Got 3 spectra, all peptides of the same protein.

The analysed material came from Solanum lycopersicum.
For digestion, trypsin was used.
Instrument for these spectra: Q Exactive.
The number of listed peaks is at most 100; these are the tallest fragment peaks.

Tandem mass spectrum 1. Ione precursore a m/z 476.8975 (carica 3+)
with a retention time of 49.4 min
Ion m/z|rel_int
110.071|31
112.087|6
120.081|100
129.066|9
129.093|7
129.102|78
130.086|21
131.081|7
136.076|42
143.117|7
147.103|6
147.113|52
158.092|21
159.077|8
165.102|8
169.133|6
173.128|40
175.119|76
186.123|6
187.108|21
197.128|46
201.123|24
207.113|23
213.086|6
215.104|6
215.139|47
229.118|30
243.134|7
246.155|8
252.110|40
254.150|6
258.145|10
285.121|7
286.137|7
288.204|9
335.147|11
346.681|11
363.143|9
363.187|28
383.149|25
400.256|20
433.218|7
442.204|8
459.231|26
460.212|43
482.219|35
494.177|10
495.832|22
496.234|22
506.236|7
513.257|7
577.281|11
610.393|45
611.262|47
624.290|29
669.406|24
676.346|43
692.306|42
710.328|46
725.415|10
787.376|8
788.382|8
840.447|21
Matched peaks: 147.113 is y1 +K, 363.187 is y3 +SE, 577.281 is y5 +VD, 692.306 is y6 +D, 252.110 is b3 +GGH, 383.149 is b4 +M, 496.234 is b5 +L, 624.290 is b6 +Q, 129.102 is y1-18, 130.086 is y1-17, 258.145 is y2-18, 787.376 is y7-18, 110.071 is imm. H, 788.382 is y7-18+i
Potential peptides:
* GGHMLQIDVDSEK 99%

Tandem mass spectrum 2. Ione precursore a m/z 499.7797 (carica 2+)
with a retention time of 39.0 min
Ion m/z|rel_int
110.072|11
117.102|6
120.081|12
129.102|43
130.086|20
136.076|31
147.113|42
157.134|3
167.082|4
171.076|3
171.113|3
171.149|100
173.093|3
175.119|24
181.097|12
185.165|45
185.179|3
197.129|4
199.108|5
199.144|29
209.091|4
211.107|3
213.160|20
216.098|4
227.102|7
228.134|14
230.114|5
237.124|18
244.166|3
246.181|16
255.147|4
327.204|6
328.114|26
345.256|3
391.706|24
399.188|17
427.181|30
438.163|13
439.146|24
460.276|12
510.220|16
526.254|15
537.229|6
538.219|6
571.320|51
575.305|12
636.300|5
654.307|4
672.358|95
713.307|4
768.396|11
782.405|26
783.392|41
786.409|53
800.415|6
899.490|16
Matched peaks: 147.113 is y1 +K, 246.181 is y2 +V, 345.256 is y3 +V, 460.276 is y4 +D, 575.305 is y5 +D, 672.358 is y6 +P, 800.415 is y7 +Q, 899.490 is y8 +V, 199.144 is b2 +VV, 327.204 is b3 +Q, 654.307 is b6 +PDD, 129.102 is y1-18, 130.086 is y1-17, 782.405 is y7-18, 783.392 is y7-17, 391.706 is y7-18(2+), 636.300 is b6-18, 171.149 is a2, 228.134 is VQ internal, 328.114 is PDD internal, 427.181 is PDDV internal, 526.254 is PDDVV internal
Potential peptides:
* VVQPDDVVK 99%

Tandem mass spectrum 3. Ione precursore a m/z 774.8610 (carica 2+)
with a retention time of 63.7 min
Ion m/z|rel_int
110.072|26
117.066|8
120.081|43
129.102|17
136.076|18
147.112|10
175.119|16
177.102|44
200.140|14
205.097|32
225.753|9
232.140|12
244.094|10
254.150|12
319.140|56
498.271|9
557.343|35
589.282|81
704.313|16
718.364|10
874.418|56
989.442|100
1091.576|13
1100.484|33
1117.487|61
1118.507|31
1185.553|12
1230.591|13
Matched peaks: 175.119 is y1 +R, 232.140 is y2 +G, 589.282 is y5 +GHY, 704.313 is y6 +D, 874.418 is y8 +VA, 989.442 is y9 +D, 1230.591 is y11 +LQ, 205.097 is b2 +GF, 319.140 is b3 +N, 1100.484 is y10-17, 177.102 is a2, 244.094 is QD internal, 110.072 is imm. H, 120.081 is imm. F, 136.076 is imm. Y
Potential peptides:
* GFNLQDVADGHYGR 99%

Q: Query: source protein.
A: Methanethiol oxidase (LOC101249583, A0A3Q7I9V2).

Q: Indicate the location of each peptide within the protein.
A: VVQPDDVVK (137-145), GFNLQDVADGHYGR (229-242), GGHMLQIDVDSEK (438-450).

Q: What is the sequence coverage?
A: Together they cover 36 out of 489 residues (7%).